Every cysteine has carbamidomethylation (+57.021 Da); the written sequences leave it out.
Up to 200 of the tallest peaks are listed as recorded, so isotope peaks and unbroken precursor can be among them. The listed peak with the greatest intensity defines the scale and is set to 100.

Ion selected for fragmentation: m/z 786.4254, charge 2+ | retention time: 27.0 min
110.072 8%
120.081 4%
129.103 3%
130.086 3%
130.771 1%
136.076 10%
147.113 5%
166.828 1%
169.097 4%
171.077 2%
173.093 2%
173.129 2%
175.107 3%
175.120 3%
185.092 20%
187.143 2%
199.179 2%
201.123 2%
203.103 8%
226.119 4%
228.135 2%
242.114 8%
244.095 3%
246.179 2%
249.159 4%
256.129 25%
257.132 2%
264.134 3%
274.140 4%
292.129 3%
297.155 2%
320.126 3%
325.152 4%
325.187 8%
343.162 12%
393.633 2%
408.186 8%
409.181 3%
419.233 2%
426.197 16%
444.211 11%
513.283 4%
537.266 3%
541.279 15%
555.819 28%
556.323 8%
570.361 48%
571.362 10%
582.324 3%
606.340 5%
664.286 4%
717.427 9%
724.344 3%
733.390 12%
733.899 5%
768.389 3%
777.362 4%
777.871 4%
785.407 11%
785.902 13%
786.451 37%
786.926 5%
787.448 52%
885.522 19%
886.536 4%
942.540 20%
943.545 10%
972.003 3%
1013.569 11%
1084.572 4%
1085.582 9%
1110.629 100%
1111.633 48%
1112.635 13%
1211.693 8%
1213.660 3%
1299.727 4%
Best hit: TTASTPAGPAFPVQVK
Confidence: 99%
Could also be: nothing close
Elemental formula: C71H114N18O22
Monoisotopic mass: 1570.8355 Da
Organism: Homo sapiens
Measured neutral mass: 1570.836 Da
Stretches of unproven order: P9-A10, P12-Q14
Interpreted peaks: 1110.629 = y11, 570.361 = y5, 1111.633 = y11 13C, 555.819 = y11(2+), 256.129 = b3-18, 185.092 = b2-18, 942.540 = y9, 885.522 = y8, 541.279 = PAGPAF internal, 1112.635 = y11 13C2, 343.162 = b4-18, 1013.569 = y10, 444.211 = b5-18, 571.362 = y5 13C, 943.545 = y9 13C, 717.427 = y6, 203.103 = b2, 556.323 = y11(2+) 13C, 325.187 = PVQ internal, 147.113 = y1, 606.340 = y12(2+), 169.097 = PA internal, 226.119 = PAG internal, 274.140 = b3, 120.081 = imm F, 129.103 = y1-18, 130.086 = y1-17, 175.107 = a2, 246.179 = y2, 297.155 = AGPA internal, 228.135 = VQ internal, 257.132 = b3-18 13C, 173.093 = TA internal

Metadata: The sample was prepared from Homo sapiens. Experimental condition: run type: fraction series; strain: Hep3B; material: cells; health: hepatocellular carcinoma; method: Q Exactive, data-dependent LC-MS/MS; fraction: fraction 7. Acquired with HCD fragmentation.